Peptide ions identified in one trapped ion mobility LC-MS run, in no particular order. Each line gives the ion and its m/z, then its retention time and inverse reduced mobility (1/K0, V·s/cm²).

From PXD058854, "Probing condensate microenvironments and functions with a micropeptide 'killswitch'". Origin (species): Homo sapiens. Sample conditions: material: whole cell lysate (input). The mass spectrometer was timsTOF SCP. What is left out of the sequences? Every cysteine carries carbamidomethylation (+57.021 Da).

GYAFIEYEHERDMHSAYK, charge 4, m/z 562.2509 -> 1/K0 0.813, RT 27.2 min
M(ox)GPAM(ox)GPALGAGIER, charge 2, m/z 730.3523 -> 1/K0 1.002, RT 26.1 min
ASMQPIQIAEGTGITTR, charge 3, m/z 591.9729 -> 1/K0 0.866, RT 38.6 min
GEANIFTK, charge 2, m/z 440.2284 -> 1/K0 0.771, RT 21.8 min
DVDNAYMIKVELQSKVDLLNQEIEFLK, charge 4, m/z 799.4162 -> 1/K0 0.988, RT 61.2 min
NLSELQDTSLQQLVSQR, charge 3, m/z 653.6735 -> 1/K0 0.889, RT 44.9 min
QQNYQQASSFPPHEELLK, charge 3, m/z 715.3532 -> 1/K0 0.984, RT 31.5 min
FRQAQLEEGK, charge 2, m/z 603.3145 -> 1/K0 0.917, RT 14.2 min
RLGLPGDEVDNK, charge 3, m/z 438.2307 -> 1/K0 0.740, RT 22.8 min
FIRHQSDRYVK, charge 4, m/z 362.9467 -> 1/K0 0.708, RT 11.4 min
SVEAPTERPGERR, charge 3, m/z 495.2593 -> 1/K0 0.769, RT 11.8 min
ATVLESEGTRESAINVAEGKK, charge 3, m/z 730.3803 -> 1/K0 0.981, RT 24.8 min
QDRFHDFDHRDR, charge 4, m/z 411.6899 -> 1/K0 0.709, RT 13.0 min
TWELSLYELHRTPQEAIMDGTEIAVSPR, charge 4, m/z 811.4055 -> 1/K0 1.019, RT 51.0 min
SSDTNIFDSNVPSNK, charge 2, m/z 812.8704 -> 1/K0 1.025, RT 28.4 min
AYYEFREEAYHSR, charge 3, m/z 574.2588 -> 1/K0 0.841, RT 21.3 min
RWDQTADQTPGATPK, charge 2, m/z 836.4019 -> 1/K0 1.044, RT 16.6 min
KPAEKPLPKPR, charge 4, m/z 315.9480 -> 1/K0 0.652, RT 11.0 min
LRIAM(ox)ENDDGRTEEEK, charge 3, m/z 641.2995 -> 1/K0 0.888, RT 18.9 min
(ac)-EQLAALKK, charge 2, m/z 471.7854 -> 1/K0 0.822, RT 22.9 min
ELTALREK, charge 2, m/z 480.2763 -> 1/K0 0.836, RT 15.5 min
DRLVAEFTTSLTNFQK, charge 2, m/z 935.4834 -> 1/K0 1.135, RT 46.5 min
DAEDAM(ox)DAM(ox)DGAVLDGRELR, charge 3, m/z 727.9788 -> 1/K0 0.970, RT 42.5 min
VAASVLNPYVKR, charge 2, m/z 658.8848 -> 1/K0 1.031, RT 26.8 min
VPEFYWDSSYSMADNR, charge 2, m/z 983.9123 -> 1/K0 1.150, RT 42.9 min
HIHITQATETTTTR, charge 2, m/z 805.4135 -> 1/K0 1.047, RT 14.2 min
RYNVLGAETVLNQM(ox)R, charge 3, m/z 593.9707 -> 1/K0 0.871, RT 39.7 min
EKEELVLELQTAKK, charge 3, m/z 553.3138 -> 1/K0 0.847, RT 28.9 min
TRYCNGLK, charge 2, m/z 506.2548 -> 1/K0 0.837, RT 12.5 min
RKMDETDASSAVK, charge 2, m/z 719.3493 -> 1/K0 0.962, RT 11.5 min
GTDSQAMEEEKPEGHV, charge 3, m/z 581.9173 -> 1/K0 0.845, RT 15.8 min
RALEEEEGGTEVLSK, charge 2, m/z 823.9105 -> 1/K0 1.047, RT 20.1 min
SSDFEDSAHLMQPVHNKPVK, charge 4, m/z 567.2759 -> 1/K0 0.829, RT 24.4 min
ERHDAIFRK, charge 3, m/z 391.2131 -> 1/K0 0.698, RT 11.5 min
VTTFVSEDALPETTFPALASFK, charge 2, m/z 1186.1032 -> 1/K0 1.305, RT 57.6 min
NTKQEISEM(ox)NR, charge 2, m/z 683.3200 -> 1/K0 0.952, RT 15.0 min
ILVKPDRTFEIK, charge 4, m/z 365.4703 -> 1/K0 0.731, RT 29.0 min
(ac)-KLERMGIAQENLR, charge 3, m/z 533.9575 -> 1/K0 0.791, RT 27.8 min
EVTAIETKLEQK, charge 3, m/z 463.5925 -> 1/K0 0.786, RT 23.8 min
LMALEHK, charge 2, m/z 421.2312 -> 1/K0 0.784, RT 24.8 min
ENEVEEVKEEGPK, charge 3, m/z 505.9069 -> 1/K0 0.841, RT 16.6 min
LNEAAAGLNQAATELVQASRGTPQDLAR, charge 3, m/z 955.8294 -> 1/K0 1.175, RT 47.7 min
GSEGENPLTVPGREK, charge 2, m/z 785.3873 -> 1/K0 1.043, RT 20.5 min
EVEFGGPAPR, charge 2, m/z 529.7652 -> 1/K0 0.842, RT 22.4 min
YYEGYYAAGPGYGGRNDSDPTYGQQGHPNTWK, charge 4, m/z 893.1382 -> 1/K0 1.093, RT 28.6 min
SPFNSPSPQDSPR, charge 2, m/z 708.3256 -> 1/K0 0.972, RT 20.1 min
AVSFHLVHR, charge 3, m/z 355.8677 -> 1/K0 0.672, RT 21.5 min
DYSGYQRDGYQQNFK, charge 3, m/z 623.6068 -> 1/K0 0.841, RT 20.4 min
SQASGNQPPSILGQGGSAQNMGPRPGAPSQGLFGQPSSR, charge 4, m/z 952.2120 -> 1/K0 1.046, RT 38.8 min
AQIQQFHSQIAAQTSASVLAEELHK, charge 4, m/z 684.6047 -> 1/K0 0.991, RT 39.3 min
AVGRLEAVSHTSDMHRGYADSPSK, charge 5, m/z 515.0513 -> 1/K0 0.811, RT 17.2 min
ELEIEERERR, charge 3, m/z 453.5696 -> 1/K0 0.716, RT 14.7 min
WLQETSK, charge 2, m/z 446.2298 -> 1/K0 0.776, RT 16.9 min
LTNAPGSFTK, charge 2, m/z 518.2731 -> 1/K0 0.830, RT 18.3 min
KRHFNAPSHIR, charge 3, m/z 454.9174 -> 1/K0 0.781, RT 11.2 min
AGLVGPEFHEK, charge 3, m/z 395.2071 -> 1/K0 0.700, RT 23.2 min
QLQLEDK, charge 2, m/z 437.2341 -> 1/K0 0.784, RT 13.4 min
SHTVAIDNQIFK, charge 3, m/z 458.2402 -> 1/K0 0.729, RT 29.9 min
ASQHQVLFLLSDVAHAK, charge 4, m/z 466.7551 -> 1/K0 0.777, RT 42.4 min